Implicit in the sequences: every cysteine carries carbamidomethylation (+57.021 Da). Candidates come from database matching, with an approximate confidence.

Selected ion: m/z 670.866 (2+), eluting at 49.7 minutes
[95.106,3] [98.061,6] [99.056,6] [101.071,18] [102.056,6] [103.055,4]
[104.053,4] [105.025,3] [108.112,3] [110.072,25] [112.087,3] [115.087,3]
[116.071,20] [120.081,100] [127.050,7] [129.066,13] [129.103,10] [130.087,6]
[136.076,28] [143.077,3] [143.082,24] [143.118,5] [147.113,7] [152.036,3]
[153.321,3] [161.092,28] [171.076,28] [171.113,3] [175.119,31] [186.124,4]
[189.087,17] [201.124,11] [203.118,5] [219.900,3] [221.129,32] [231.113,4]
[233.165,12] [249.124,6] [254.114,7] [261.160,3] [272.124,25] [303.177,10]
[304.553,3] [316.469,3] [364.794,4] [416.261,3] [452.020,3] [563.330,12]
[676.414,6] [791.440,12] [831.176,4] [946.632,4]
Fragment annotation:
- y1 +R, 175.12
- y2 +Q, 303.18
- y3 +I, 416.26
- y4 +F, 563.33
- y5 +I, 676.41
- y6 +D, 791.44
- b2 +TS, 189.09
- b2-H2O, 171.08
- b3-H2O, 272.12
- a2, 161.09
- TF-CO internal, 221.13
- TF-H2O internal, 231.11
- FL-CO internal, 233.17
- TF internal, 249.12
- FL internal, 261.16
- immonium Q, 101.07
- immonium R-NH3, 112.09
- immonium F, 120.08
Hits: {"TSTFLDIFIQR": 0.99}
Modifications: none
Molecular formula: C62H97N15O18
Theoretical neutral mass: 1339.7136 Da
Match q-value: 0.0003
Measured neutral mass: 1339.717 Da
Stretches of unproven order: T1-S2, T3-L5

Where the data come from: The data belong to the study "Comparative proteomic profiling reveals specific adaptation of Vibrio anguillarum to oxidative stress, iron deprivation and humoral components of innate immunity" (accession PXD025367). The sample was prepared from Vibrio anguillarum. Enzyme: trypsin. Acquisition: HCD on Q Exactive.